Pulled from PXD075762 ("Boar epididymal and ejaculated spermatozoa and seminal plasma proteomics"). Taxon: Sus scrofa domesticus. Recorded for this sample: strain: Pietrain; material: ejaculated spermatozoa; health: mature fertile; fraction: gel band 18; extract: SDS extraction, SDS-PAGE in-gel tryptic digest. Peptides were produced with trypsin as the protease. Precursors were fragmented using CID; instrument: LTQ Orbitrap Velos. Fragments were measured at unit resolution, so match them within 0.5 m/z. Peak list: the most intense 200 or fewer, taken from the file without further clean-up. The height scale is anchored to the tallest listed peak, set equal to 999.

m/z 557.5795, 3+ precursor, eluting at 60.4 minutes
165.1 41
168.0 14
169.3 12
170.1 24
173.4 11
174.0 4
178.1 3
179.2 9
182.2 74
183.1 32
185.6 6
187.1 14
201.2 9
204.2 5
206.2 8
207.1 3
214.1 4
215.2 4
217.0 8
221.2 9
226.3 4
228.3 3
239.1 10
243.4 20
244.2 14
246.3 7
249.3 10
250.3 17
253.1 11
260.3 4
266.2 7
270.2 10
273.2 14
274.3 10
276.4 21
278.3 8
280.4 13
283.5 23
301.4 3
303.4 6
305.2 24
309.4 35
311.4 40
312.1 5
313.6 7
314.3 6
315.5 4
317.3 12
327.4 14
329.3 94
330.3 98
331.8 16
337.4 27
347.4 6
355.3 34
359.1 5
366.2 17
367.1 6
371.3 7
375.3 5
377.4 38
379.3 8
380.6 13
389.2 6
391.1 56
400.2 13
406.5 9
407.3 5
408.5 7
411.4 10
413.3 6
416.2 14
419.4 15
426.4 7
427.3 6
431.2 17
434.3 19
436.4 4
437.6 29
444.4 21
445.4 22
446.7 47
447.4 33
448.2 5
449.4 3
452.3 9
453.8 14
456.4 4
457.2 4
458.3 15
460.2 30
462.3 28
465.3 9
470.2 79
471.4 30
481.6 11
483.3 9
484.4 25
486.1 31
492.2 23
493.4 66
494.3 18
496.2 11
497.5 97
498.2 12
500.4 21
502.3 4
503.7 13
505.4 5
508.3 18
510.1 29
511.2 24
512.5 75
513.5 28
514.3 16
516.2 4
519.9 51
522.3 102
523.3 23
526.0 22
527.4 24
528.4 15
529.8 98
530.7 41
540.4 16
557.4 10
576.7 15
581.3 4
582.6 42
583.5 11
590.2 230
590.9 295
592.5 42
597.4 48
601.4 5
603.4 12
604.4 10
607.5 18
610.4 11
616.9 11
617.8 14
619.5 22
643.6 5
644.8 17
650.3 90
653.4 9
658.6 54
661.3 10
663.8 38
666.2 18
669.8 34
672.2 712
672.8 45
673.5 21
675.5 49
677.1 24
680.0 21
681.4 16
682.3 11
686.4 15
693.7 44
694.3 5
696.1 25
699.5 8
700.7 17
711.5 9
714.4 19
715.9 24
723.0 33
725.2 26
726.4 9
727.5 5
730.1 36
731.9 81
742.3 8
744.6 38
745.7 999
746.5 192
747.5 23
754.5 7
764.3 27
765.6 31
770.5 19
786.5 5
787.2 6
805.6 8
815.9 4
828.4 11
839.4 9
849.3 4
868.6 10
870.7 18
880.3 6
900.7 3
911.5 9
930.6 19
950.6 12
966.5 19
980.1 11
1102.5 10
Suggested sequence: DSHHPASSFNVYFY
Match confidence: secure
Modifications: none; Chemical formula: C78H99N19O23; Monoisotopic mass: 1669.7161 Da; Precursor mass error: +0.3 ppm; Matched intensity: 35%; Termini: one end was not made by the enzyme; Residues the ladder does not order: D1-S7, S8-V11
Interpreted peaks: b13++ 745.7, b12++ 672.2, b11++ 590.2, b13+++ 497.5, y2 329.3, b7 731.9, y3 492.2